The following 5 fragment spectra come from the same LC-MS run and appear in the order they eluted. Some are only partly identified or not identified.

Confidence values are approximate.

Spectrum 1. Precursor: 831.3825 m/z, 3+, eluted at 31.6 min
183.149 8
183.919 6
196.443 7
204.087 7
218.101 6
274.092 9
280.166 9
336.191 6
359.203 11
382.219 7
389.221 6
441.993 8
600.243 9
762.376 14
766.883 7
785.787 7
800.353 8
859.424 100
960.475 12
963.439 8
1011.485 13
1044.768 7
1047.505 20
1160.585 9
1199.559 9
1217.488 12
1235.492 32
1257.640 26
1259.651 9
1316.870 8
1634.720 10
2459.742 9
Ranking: {"EDPARGC(+57.02)STSSSPLSTPSSSAAPSR": "90%"}
Interpreted peaks: 359.20 y3 +PSR, 762.38 y8, 859.42 y9 +P, 960.48 y10 +T, 1047.51 y11 +S, 1160.59 y12 +L, 1257.64 y13 +P, 1235.49 b12, 1217.49 b12-18, 382.22 int PARG

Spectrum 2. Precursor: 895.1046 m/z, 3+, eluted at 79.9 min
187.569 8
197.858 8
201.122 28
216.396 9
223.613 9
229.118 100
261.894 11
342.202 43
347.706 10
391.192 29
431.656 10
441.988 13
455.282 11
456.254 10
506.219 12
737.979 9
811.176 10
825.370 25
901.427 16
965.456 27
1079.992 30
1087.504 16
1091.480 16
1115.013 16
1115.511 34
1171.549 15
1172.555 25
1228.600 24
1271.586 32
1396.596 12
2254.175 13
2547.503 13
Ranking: {"VEIIANDQGNRTTPSYVAFTDSER": "90%"}
Interpreted peaks: 391.19 y3 +SER, 506.22 y4 +D, 825.37 y7 +AFT, 1087.50 y9 +YV, 1271.59 y11 +PS, 1115.01 y20^2+, 1171.55 y21^2+ +I, 229.12 b2 +VE, 342.20 b3 +I, 455.28 b4 +I, 201.12 a2, 456.25 int RTTP, 1115.51 y20^2+ 13C

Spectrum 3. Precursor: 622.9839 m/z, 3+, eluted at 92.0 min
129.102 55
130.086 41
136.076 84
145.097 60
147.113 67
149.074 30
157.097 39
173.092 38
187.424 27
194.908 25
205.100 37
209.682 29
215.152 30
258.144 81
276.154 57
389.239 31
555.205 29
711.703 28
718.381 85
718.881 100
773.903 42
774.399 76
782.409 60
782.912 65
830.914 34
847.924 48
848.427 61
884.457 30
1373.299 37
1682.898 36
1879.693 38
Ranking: {"ATMQNLNDRLASYLEK": "90%"}
Interpreted peaks: 147.11 y1 +K, 276.15 y2 +E, 389.24 y3 +L, 718.38 y12^2+, 782.41 y13^2+ +Q, 847.92 y14^2+ +M, 173.09 b2 +AT, 129.10 y1-18, 130.09 y1-17, 258.14 y2-18, 773.90 y13-17^2+, 145.10 a2, 136.08 imm. Y, 718.88 y12^2+ 13C, 774.40 y13-17^2+ 13C, 782.91 y13^2+ 13C, 848.43 y14^2+ 13C

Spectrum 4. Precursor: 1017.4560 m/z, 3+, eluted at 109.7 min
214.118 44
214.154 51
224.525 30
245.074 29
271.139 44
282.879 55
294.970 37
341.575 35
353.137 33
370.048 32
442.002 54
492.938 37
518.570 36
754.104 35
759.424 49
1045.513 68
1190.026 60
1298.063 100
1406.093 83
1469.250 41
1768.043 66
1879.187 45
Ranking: {"NVGIFLKNDDEEDEEEEGNDAEELLGK": "60%"}
Interpreted peaks: 759.42 y7, 1045.51 y10 +GND, 214.12 b2 +NV, 271.14 b3 +G

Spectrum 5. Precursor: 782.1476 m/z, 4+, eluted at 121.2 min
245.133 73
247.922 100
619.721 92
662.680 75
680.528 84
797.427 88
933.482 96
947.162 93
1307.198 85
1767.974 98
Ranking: {"MLPTIIADNAGYDSADLVAQLRAAHQENK": "60%"}
Interpreted peaks: 933.48 y17^2+, 245.13 b2 +ML

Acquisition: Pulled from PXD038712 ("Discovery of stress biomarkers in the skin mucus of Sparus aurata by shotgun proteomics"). The analysed material came from Sparus aurata. Experimental condition: material: skin mucus; treatment: hypoxia. Digestion: trypsin. The mass spectrometer was Q Exactive.